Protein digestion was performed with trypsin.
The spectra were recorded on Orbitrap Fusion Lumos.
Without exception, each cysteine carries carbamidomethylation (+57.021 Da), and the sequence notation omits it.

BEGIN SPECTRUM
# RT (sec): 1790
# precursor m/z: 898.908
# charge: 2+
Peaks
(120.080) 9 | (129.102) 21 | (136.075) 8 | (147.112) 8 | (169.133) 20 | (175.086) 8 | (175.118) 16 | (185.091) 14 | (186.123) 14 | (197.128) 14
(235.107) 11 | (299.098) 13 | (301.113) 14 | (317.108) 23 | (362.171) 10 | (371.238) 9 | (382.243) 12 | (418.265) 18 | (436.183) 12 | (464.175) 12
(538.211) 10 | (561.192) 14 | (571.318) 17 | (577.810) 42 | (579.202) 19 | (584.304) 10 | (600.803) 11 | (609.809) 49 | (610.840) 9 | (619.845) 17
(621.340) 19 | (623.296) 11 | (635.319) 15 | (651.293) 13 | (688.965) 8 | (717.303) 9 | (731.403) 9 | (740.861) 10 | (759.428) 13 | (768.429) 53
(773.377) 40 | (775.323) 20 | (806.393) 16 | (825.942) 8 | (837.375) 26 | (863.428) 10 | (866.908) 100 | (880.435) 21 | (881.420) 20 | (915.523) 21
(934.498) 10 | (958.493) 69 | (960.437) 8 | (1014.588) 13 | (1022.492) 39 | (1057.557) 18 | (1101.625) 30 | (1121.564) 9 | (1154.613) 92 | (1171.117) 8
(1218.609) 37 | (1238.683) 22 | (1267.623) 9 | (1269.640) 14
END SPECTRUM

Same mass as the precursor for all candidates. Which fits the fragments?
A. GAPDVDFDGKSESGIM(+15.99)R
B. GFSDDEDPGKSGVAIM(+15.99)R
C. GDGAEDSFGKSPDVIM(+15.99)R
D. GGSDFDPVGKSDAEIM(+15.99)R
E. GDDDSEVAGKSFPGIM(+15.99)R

Selected: D, GGSDFDPVGKSDAEIM(+15.99)R.

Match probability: 99%
Fragment annotation: imm(F) = 120.080, y1 = 175.118, b4-H2O = 299.098, b4 = 317.108, y3-CH4SO = 371.238, internal-PVGK = 382.243, a5 = 436.183, b5 = 464.175, b6-H2O = 561.192, y5-CH4SO = 571.318, y11-CH4SO^2 = 577.810, b6 = 579.202, internal-PVGKSD = 584.304, y11-H2O^2 = 600.803, y11^2 = 609.809, y5 = 635.319, y13^2 = 740.861, y7-CH4SO = 773.377, b8 = 775.323, y7 = 837.375, p-CH4SO^2 = 866.908, y9-CH4SO = 958.493, b10 = 960.437, y9 = 1022.492, y10-CH4SO = 1057.557, y10 = 1121.564, y11-CH4SO = 1154.613, y11 = 1218.609, y12-CH4SO = 1269.640